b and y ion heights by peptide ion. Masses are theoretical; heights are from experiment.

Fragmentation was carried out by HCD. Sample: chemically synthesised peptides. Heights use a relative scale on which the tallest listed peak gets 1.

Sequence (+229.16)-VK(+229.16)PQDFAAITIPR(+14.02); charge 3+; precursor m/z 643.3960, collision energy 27
1242.68  0.06 <y11+>
1017.57  0.02 <y9+>
902.55  0.27 <y8+>
822.00  0.02 <b11++>
800.47  0.06 <y12++>
765.46  0.08 <b10++>
714.93  0.11 <b9++>
686.50  0.03 <b2+>
684.44  0.15 <y6+>
658.39  0.26 <b8++>
622.87  0.27 <b7++>
621.85  0.03 <y11++>
613.40  0.11 <y5+>
587.36  0.20 <b6++>
513.82  1.00 <b5++>
500.32  0.12 <y4+>
456.31  0.09 <b4++>
399.27  0.05 <y3+>
343.75  0.31 <b2++>
329.24  0.11 <b1+>
286.19  0.07 <y2+>
189.13  0.05 <y1+>

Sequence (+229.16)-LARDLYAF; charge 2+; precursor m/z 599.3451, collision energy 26
1032.60  0.13 <b7+>
961.57  0.13 <b6+>
855.44  0.15 <y7+>
798.50  0.04 <b5+>
685.42  0.08 <b4+>
516.81  1.00 <b7++>
481.29  0.41 <b6++>
414.29  0.03 <b2+>
400.19  0.04 <y3+>
399.76  0.12 <b5++>
343.25  0.10 <b1+>
343.21  0.67 <b4++>
237.12  0.27 <y2+>
166.09  0.23 <y1+>

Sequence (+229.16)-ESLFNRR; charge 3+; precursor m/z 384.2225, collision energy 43
792.45  0.01 <y6+>
706.40  0.02 <b4+>
592.33  0.02 <y4+>
559.33  0.17 <b3+>
446.24  1.00 <b2+>
445.26  0.06 <y3+>
396.73  0.17 <y6++>
359.21  0.80 <b1+>
353.21  0.04 <y5++>
331.22  0.28 <y2+>
296.67  0.05 <y4++>
223.14  0.03 <y3++>
175.12  0.90 <y1+>
166.11  0.03 <y2++>

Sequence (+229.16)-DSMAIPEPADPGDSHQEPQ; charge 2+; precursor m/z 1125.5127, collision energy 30
1612.74  0.01 <b14+>
1525.70  0.02 <b13+>
1503.63  0.09 <y14+>
1277.54  0.06 <y12+>
1256.60  0.34 <b10+>
1141.58  0.03 <b9+>
1109.45  0.02 <y10+>
1052.48  0.01 <b18++>
1003.95  0.30 <b17++>
994.42  0.43 <y9+>
973.49  0.22 <b7+>
939.43  0.14 <b16++>
875.40  0.05 <b15++>
844.44  0.03 <b6+>
747.39  1.00 <b5+>
725.32  0.07 <y6+>
638.29  0.05 <y5+>
634.31  0.55 <b4+>
563.27  0.12 <b3+>
501.23  0.01 <y4+>
432.23  0.04 <b2+>
345.20  0.07 <b1+>
244.13  0.13 <y2+>
147.08  0.03 <y1+>

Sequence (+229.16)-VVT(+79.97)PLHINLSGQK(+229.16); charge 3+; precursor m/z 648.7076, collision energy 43
1125.66  0.03 <y8+>
988.60  0.17 <y7+>
875.51  0.51 <y6+>
819.46  0.35 <b5+>
808.44  0.02 <y12++>
761.47  0.28 <y5+>
706.37  0.03 <b4+>
648.39  1.00 <y4+>
609.32  0.05 <b3+>
592.33  0.02 <b8++>
563.33  0.05 <y8++>
561.36  0.58 <y3+>
535.30  0.02 <b7++>
504.33  0.19 <y2+>
478.76  0.17 <b6++>
428.31  0.61 <b2+>
376.28  0.87 <y1+>
329.24  0.97 <b1+>

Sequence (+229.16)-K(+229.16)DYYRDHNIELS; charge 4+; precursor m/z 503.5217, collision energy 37
896.97  0.02 <b10++>
832.45  0.01 <b9++>
775.91  0.15 <b8++>
718.89  0.05 <b7++>
702.46  0.03 <b2+>
650.36  0.10 <b6++>
598.32  0.29 <b10+++>
592.85  0.02 <b5++>
555.30  0.19 <b9+++>
517.61  1.00 <b8+++>
514.79  0.01 <b4++>
479.59  0.32 <b7+++>
433.91  0.22 <b6+++>
433.26  0.02 <b3++>
351.73  0.25 <b2++>
294.22  0.03 <b1++>
219.13  0.08 <y2+>
110.07  0.07 <Imm-H>
106.05  0.17 <y1+>

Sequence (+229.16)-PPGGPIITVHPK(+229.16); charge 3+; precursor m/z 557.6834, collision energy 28
1061.66  0.13 <b9+>
962.59  0.06 <b8+>
861.54  0.04 <b7+>
810.50  0.04 <y5+>
748.46  0.14 <b6+>
709.46  0.03 <y4+>
672.91  0.01 <y11++>
610.39  0.20 <y3+>
599.86  0.25 <b10++>
538.32  0.10 <b4+>
481.30  0.01 <b3+>
473.33  1.00 <y2+>
462.30  0.03 <y6++>
405.76  0.06 <y5++>
376.28  0.09 <y1+>
355.23  0.04 <y4++>
305.70  0.28 <y3++>
237.17  0.03 <y2++>

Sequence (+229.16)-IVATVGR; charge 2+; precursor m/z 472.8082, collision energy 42
770.50  0.07 <b6+>
713.48  0.03 <b5+>
614.41  0.47 <b4+>
602.36  0.35 <y6+>
513.36  0.50 <b3+>
503.29  0.16 <y5+>
442.32  0.34 <b2+>
432.26  0.06 <y4+>
343.25  0.42 <b1+>
331.21  0.10 <y3+>
232.14  0.11 <y2+>
175.12  1.00 <y1+>

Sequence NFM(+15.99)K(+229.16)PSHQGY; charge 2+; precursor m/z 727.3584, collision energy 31
1192.60  0.12 <y8+>
1087.56  0.30 <b7+>
1045.56  0.34 <y7+>
950.50  0.22 <b6+>
766.41  0.95 <b4+>
688.30  0.91 <y6+>
670.34  0.42 <y9++>
636.82  0.50 <b9++>
608.31  1.00 <b8++>
596.80  0.16 <y8++>
544.28  0.60 <b7++>
523.29  0.17 <y7++>
504.22  0.33 <y4+>
367.16  0.23 <y3+>
182.08  0.13 <y1+>

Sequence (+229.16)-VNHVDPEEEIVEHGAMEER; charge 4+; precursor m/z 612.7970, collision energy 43
1428.64  0.02 <y12+>
1299.60  0.02 <y11+>
1170.56  0.04 <y10+>
1057.47  0.11 <y9+>
958.40  0.13 <y8+>
829.36  0.21 <y7+>
794.44  0.21 <b5+>
692.30  0.37 <y6+>
679.41  0.08 <b4+>
639.81  0.10 <b9++>
635.28  0.06 <y5+>
580.34  0.42 <b3+>
575.29  0.08 <b8++>
564.24  0.04 <y4+>
510.77  0.07 <b7++>
446.25  0.02 <b6++>
443.28  1.00 <b2+>
433.20  0.03 <y3+>
415.18  0.09 <y7++>
397.72  0.36 <b5++>
340.21  0.03 <b4++>
329.24  0.22 <b1+>
304.16  0.21 <y2+>
290.67  0.25 <b3++>
175.12  0.18 <y1+>

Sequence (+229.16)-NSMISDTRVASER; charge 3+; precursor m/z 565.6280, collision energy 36
877.43  0.22 <b6+>
762.40  0.03 <b5+>
760.88  0.06 <b12++>
696.36  0.02 <b11++>
675.37  0.05 <b4+>
652.85  0.01 <b10++>
567.79  0.02 <b8++>
562.29  0.13 <b3+>
561.30  0.07 <y5+>
462.23  0.05 <y4+>
431.25  0.05 <b2+>
409.73  1.00 <y7++>
391.19  0.02 <y3+>
359.20  0.02 <y6++>
344.21  0.03 <b1+>
175.12  0.17 <y1+>

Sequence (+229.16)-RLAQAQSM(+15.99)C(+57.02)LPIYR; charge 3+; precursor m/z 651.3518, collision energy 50
984.58  0.05 <b7+>
897.55  0.09 <b6+>
821.43  0.14 <y6+>
769.49  0.19 <b5+>
698.45  0.31 <b4+>
661.40  0.23 <y5+>
570.39  0.45 <b3+>
566.31  0.02 <b8++>
548.32  0.74 <y4+>
499.36  0.07 <b2+>
492.79  0.30 <b7++>
451.27  0.14 <y3+>
449.28  0.48 <b6++>
386.27  0.25 <b1+>
385.25  0.23 <b5++>
349.73  0.46 <b4++>
338.18  0.28 <y2+>
285.70  0.18 <b3++>
274.66  0.03 <y4++>
250.18  0.05 <b2++>
193.64  0.35 <b1++>
175.12  1.00 <y1+>